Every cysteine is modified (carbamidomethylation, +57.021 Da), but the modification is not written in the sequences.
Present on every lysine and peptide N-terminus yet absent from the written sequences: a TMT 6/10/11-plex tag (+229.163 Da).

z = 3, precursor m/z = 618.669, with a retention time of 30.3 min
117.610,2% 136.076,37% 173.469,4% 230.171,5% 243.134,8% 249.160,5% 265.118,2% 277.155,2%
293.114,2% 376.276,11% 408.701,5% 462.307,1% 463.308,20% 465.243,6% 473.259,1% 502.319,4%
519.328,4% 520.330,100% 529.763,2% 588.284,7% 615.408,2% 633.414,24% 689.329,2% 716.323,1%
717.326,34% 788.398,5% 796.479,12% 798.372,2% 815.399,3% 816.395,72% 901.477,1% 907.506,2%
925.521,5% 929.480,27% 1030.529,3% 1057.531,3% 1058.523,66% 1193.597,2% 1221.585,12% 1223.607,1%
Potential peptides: {"NEDEVLEYLGSK": "near certain, 99%"}
Molecular formula: C76[13C]8H134N16[15N]2O28
Explained intensity: 93%
Bonds covered: 10 of 11
Species: Chlamydomonas reinhardtii
Measured neutral mass: 1852.985 Da
Peak annotations: imm Y = 136.076, tag ion = 230.171, LE internal = 243.134, YL-CO internal = 249.160, EY-CO internal = 265.118, YL internal = 277.155, EY internal = 293.114, y1 = 376.276, y2 = 463.308, b2 = 473.259, y3-H2O = 502.319, y3 = 520.330, b3 = 588.284, y4-H2O = 615.408, y4 = 633.414, a4 = 689.329, b4 = 717.326, a5 = 788.398, y5 = 796.479, b5 = 816.395, y6-H2O = 907.506, y6 = 925.521, b6 = 929.480, a7 = 1030.529, b7 = 1058.523, a8 = 1193.597, b8 = 1221.585

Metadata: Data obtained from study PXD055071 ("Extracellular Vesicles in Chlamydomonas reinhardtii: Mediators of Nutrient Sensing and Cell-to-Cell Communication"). The specimen is from Chlamydomonas reinhardtii. Sample details: material: extracellular vesicles from culture medium. enzyme=trypsin. For these measurements the instrument was Orbitrap Fusion and fragmentation was done by HCD.